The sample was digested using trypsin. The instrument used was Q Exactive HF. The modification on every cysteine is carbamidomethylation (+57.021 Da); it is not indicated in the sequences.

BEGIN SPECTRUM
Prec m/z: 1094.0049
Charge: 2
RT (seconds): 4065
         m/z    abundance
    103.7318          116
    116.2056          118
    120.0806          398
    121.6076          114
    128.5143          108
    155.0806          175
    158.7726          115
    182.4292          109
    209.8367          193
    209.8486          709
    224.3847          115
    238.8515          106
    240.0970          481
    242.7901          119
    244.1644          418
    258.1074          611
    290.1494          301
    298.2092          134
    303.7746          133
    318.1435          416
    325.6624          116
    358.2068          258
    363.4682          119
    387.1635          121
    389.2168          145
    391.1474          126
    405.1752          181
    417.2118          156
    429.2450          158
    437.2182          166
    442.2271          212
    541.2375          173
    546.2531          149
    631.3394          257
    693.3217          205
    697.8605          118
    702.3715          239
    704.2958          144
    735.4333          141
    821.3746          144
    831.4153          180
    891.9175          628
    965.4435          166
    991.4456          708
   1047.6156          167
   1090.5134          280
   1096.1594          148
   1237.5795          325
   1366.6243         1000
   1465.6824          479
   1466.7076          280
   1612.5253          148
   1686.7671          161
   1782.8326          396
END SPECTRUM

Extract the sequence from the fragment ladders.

The precursor m/z of 1094.0049 at charge 2+ translates to a neutral mass of 2185.995 Da.

In the y series, reading runs from the C-terminus and begins at water plus a proton (19.018):
y2 244.1644: +225.1466 = perhaps K + P (order unknown)
y3 358.2068: +114.0424 = N
y4 429.2450: +71.0382 = A
y6 631.3394: +202.0944 = perhaps A + M, or T + T (order unknown)
y7 702.3715: +71.0321 = A
y8 831.4153: +129.0438 = E
y9 991.4456: +160.0303 = C(+57.02)
y10 1090.5134: +99.0678 = V
y11 1237.5795: +147.0661 = F
y12 1366.6243: +129.0448 = E
y13 1465.6824: +99.0581 = V
y? 1782.8326: +317.1502 = an unresolved gap
Remaining mass between the last y ion and MH+: 404.17 = an unresolved gap

b ions, from the N-terminus, starting at a proton (1.007):
b2 258.1074: +257.1001 = perhaps A + W, or C(+57.02) + P, or E + Q (order unknown)
b3 405.1752: +147.0678 = F
b? 821.3746: +416.1994 = an unresolved gap

These singly charged ions give only part of the sequence: <gap 257.1001>F<gap 317.1502>VEFVCEA<gap 202.0944>AN<gap 225.1466>.

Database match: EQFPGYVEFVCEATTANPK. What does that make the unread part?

257.1001 Da is EQ, whose residues add up to 257.101.
317.1502 Da is PGY, whose residues add up to 317.138.
202.0944 Da is TT, whose residues add up to 202.095.
225.1466 Da is PK, whose residues add up to 225.148.
Its calculated mass is 2185.999 Da, and the precursor gives 2185.995.

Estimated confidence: almost certain
Annotation:
244.1644	y2+
358.2068	y3+
429.2450	y4+
631.3394	y6+
702.3715	y7+
831.4153	y8+
991.4456	y9+
1090.5134	y10+
1237.5795	y11+
1366.6243	y12+
1465.6824	y13+
1782.8326	y16+
891.9175	y16++
965.4435	y17++
258.1074	b2+
405.1752	b3+
821.3746	b7+
240.0970	b2-H2O+
387.1635	b3-H2O+
541.2375	b5-H2O+
704.2958	b6-H2O+
155.0806	internal-PG
318.1435	internal-PGY
417.2118	internal-PGYV
546.2531	internal-PGYVE
693.3217	internal-PGYVEF
120.0806	imm F